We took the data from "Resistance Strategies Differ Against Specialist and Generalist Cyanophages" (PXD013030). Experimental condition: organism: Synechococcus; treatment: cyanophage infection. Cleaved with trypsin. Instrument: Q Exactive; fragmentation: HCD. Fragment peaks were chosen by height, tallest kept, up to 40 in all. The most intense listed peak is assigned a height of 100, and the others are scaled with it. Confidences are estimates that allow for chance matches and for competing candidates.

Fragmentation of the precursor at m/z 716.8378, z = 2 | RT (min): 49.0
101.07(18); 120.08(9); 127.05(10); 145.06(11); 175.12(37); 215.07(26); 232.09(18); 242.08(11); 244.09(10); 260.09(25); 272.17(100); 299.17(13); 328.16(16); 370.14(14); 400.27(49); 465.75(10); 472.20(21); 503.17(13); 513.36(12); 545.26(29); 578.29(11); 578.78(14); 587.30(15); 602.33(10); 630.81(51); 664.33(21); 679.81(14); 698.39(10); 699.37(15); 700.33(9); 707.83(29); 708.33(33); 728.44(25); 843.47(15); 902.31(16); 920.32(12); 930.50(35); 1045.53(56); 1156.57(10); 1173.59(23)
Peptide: [Carbamidomethyl]-DSQDSDNTIKPR (confidence 85%); or none of these (confidence 15%)
Chemical formula: C56H93N19O25
Theoretical neutral mass: 1431.6590 Da
Backbone bonds with an ion: 10 of 11
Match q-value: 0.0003
Observed mass: 1431.661 Da
Order not shown by the fragments: N7-T8
Fragment matches: 101.07 -> Q immonium; 145.06 -> a1; 175.12 -> y1; 232.09 -> a2; 242.08 -> b2-H2O; 244.09 -> int QD; 260.09 -> b2; 272.17 -> y2; 370.14 -> b3-H2O; 400.27 -> y3; 465.75 -> y8²⁺; 503.17 -> b4; 578.29 -> y10-H2O²⁺; 578.78 -> y10-NH3²⁺; 587.30 -> y10²⁺; 630.81 -> y11²⁺; 707.83 -> precursor-H2O²⁺; 708.33 -> precursor-NH3²⁺; 728.44 -> y6; 843.47 -> y7; 902.31 -> b8-H2O; 920.32 -> b8; 930.50 -> y8; 1045.53 -> y9; 1156.57 -> y10-NH3; 1173.59 -> y10